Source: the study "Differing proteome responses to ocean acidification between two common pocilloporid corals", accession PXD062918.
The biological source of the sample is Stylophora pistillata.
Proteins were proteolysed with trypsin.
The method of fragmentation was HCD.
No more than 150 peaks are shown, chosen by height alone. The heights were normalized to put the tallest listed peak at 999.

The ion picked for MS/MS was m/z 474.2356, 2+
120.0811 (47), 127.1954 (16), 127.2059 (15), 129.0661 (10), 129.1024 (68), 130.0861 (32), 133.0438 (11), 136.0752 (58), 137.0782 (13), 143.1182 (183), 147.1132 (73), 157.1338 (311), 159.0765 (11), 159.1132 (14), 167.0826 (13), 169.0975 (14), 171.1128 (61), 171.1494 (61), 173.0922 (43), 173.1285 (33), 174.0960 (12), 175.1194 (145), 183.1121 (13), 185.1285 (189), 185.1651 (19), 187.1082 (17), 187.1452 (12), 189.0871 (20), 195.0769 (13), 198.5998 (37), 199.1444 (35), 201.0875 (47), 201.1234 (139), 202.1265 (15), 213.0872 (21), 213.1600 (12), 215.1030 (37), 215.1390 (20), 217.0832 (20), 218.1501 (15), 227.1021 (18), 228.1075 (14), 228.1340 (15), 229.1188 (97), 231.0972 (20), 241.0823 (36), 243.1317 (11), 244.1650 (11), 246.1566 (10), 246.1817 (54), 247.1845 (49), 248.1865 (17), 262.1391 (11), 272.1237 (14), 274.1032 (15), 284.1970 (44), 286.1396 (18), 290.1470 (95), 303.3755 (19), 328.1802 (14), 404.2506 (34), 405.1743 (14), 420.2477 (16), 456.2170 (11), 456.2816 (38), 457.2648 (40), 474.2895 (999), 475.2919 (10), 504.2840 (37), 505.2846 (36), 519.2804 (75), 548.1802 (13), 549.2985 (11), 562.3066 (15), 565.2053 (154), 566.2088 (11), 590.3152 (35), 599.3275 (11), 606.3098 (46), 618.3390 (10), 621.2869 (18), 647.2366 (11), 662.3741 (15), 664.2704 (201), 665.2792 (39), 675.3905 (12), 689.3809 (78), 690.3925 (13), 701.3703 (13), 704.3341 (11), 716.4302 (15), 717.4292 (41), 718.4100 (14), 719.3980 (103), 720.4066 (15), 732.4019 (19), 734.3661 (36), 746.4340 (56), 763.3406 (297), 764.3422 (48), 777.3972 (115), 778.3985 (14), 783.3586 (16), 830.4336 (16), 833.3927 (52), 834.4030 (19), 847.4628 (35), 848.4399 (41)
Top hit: AIVVC[+57.0215]DDR
ID confidence: 0.99
Elemental formula: C38H66N12O14S
Theoretical neutral mass: 946.4542 Da
Mass error: +2.6 ppm
Intensity explained: 29%
Cleavages seen: 6 of 7
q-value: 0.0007
Protein: Splicing factor, proline-and glutamine-rich (SFPQ, A0A2B4R5D2)
Position in protein: 191-198
Neutral mass: 946.457 Da
Ion assignments: a2 = 157.1338 | y6 = 763.3406 | y5 = 664.2704 | b2 = 185.1285 | y4 = 565.2053 | y1 = 175.1194 | y2 = 290.1470 | y6 M+1 = 764.3422 | b3 = 284.1970 | y5 M+1 = 665.2792 | y4-H2O^2 = 274.1032 | y3 = 405.1743 | y4-NH3 = 548.1802 | y4 M+1 = 566.2088 | imm C(cam) = 133.0438